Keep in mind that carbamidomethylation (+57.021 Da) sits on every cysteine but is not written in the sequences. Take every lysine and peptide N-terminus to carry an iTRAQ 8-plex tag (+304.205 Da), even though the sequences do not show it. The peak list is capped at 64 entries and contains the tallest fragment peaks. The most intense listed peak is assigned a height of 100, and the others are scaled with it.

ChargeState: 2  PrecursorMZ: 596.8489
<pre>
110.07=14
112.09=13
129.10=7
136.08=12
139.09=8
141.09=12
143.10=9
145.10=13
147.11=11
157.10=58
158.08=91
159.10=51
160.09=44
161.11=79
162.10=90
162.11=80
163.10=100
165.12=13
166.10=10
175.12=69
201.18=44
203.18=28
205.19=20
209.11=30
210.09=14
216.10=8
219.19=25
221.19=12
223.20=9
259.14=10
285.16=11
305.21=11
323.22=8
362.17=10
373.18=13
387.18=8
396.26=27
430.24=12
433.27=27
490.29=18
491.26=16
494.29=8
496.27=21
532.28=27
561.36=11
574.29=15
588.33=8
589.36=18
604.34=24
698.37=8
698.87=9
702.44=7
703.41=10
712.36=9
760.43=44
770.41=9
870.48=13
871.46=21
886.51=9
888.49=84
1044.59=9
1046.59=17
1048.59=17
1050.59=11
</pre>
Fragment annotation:
175.12 → y1+
491.26 → y4+
604.34 → y5+
703.41 → y6+
760.43 → y7+
433.27 → b1+
490.29 → b2+
589.36 → b3+
702.44 → b4+
259.14 → y2-NH3+
373.18 → y3-NH3+
561.36 → a3+
588.33 → precursor-NH3++
112.09 → R-NH3 immonium
Sequence: QGVLTNTR (0.99)
Modified residues: only the fixed ones; Formula: C43[13C]7H89N16[15N]O16; Calculated mass: 1191.6878 Da; Precursor error: -3.8 ppm; Bonds covered: 5 of 7; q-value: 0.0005; Protein match: 40S ribosomal protein S6 (PHATR_18559, B5Y4X4)

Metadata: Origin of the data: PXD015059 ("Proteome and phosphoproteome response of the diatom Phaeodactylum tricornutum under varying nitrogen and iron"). The sample was taken from Phaeodactylum tricornutum. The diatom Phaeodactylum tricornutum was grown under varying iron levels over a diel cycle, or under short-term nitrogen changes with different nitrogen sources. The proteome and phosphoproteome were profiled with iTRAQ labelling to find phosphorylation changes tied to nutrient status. Experimental condition: material: cells. Proteolysis was carried out with trypsin. The mass spectrometer used for acquisition was LTQ Orbitrap Velos.